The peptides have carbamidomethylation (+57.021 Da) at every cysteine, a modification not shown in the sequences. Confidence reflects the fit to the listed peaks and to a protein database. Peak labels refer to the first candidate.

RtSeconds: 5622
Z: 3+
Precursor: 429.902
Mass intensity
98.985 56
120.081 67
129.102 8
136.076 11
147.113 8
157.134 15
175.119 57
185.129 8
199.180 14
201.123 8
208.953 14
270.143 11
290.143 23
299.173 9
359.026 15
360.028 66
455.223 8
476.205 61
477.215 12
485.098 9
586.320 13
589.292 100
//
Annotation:
157.134: internal AI-CO
175.119: y1+
185.129: internal AI
201.123: internal SL
270.143: b3-H2O+
290.143: y2+
299.173: internal INA
476.205: y4+
586.320: b6+
589.292: y5+
Peptide candidates:
#1 SSLINAILGEDR, 0.90
Elemental formula: C54H94N16O20 | Calculated monoisotopic mass: 1286.6830 Da | Share of listed intensity explained: 51% | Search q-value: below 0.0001 | Neutral mass: 1286.684 Da | Order taken from the database: S1-A6, G9-E10

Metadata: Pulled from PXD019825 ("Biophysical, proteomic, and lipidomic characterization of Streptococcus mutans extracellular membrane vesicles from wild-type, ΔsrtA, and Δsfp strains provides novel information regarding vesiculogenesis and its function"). Sample species: Streptococcus mutans serotype C. Enzyme used for proteolysis: trypsin. Measurements were performed with Q Exactive HF as the instrument.